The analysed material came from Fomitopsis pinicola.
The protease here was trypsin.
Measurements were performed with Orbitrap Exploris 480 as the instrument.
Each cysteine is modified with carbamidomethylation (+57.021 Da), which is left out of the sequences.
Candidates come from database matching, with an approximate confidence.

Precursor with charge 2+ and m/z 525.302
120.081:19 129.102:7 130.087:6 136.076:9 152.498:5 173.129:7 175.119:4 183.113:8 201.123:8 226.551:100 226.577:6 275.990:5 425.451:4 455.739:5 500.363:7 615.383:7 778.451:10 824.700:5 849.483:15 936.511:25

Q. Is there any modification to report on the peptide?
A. No, none to report.

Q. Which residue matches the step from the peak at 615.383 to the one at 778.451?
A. They sit 163.068 apart, and that matches tyrosine (Y) (residue mass 163.063).

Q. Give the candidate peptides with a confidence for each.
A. ISAYDVILR
Confidence: 0.99

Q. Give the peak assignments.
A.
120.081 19 unassigned
129.102 7 unassigned
130.087 6 unassigned
136.076 9 imm Y
152.498 5 unassigned
173.129 7 a2
175.119 4 y1
183.113 8 b2-H2O
201.123 8 b2
226.551 100 unassigned
226.577 6 unassigned
275.990 5 unassigned
425.451 4 unassigned
455.739 5 unassigned
500.363 7 y4
615.383 7 y5
778.451 10 y6
824.700 5 unassigned
849.483 15 y7
936.511 25 y8

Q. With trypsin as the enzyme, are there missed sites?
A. Zero missed sites.